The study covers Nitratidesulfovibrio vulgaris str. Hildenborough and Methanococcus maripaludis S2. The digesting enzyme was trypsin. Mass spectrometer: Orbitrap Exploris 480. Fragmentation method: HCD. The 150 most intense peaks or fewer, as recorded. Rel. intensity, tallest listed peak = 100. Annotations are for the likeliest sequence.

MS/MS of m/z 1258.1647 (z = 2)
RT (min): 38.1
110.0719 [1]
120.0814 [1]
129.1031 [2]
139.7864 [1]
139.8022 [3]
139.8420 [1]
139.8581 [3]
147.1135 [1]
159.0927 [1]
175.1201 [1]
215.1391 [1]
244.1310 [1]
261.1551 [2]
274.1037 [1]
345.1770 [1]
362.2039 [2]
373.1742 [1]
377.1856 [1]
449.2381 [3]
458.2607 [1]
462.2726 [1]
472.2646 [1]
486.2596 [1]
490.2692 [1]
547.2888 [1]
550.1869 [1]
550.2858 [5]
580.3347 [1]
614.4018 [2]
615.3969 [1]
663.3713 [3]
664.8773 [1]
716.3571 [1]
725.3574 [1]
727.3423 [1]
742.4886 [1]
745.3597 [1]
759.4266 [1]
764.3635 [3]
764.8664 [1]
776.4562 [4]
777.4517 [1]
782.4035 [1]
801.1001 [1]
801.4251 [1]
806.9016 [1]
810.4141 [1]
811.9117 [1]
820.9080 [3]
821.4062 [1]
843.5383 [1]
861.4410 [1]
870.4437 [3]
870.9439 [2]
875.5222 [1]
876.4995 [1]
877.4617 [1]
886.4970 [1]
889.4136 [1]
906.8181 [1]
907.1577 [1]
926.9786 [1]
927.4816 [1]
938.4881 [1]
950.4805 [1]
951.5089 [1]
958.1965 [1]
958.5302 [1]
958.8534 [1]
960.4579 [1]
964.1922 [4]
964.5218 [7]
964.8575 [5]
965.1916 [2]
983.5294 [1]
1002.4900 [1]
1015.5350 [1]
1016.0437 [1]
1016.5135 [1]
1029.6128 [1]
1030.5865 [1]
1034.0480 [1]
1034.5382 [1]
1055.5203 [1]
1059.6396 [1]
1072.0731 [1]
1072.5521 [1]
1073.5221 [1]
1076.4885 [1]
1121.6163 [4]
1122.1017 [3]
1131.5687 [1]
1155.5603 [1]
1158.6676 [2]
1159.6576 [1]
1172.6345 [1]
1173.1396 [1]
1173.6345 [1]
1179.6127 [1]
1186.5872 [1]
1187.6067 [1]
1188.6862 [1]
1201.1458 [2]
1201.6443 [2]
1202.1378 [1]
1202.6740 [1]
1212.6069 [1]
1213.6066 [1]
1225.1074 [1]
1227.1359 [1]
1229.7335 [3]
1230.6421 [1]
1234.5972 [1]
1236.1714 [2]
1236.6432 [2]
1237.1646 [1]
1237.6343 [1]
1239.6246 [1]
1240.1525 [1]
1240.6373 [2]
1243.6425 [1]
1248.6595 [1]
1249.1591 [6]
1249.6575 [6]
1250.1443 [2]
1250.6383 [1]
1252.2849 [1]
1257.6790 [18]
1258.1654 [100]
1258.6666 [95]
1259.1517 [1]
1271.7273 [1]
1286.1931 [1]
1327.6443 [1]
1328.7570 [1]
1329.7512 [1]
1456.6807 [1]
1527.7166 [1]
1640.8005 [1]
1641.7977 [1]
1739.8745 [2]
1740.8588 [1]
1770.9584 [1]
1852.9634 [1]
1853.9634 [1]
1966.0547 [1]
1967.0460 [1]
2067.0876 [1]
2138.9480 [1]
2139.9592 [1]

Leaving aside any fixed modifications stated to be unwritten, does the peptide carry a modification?
The answer is no.

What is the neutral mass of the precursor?
The neutral mass is 2514.315 Da, from (m/z − 1.00728) × 2.

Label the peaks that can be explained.
147.1135 is y1, 261.1551 is y2, 362.2039 is y3, 449.2381 is y4, 550.2858 is y5, 663.3713 is y6, 776.4562 is y7, 875.5222 is y8, 1059.6396 is y10, 1188.6862 is y11, 1770.9584 is y16, 951.5089 is y17^2, 1015.5350 is y19^2, 1072.0731 is y20^2, 1121.6163 is y21^2, 274.1037 is b3, 373.1742 is b4, 486.2596 is b5, 745.3597 is b8, 1212.6069 is b12, 1327.6443 is b13, 1456.6807 is b14, 1527.7166 is b15, 764.3635 is b15^2, 1640.8005 is b16, 820.9080 is b16^2, 1739.8745 is b17, 870.4437 is b17^2, 1852.9634 is b18, 926.9786 is b18^2, 1966.0547 is b19, 983.5294 is b19^2, 2067.0876 is b20, 1034.0480 is b20^2, 129.1031 is y1-H2O, 244.1310 is y2-NH3, 345.1770 is y3-NH3, 759.4266 is y7-NH3, 727.3423 is b8-H2O, 861.4410 is b17-H2O^2, 458.2607 is a5, 1249.1591 is prec-H2O^2, 1258.1654 is prec^2, 215.1391 is int LT, 764.8664 is b15^2 13C, 821.4062 is b16^2 13C, 870.9439 is b17^2 13C, 927.4816 is b18^2 13C, 1016.0437 is y19^2 13C, 1213.6066 is b12 13C, 1249.6575 is prec-H2O^2 13C, 1258.6666 is prec^2 13C, 1641.7977 is b16 13C, 1853.9634 is b18 13C, 1967.0460 is b19 13C

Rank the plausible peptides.
TGDVIGAMPVRDDEALVLLTSTNK
Assignment confidence: 0.99

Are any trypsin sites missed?
n = 1; after R11.

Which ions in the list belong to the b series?
b3, b4, b5, b8, b12, b13, b14, b15, b16, b17, b18, b19 and b20.

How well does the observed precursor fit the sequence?
From the calculated m/z, 1258.1573, an error of +5.9 ppm follows.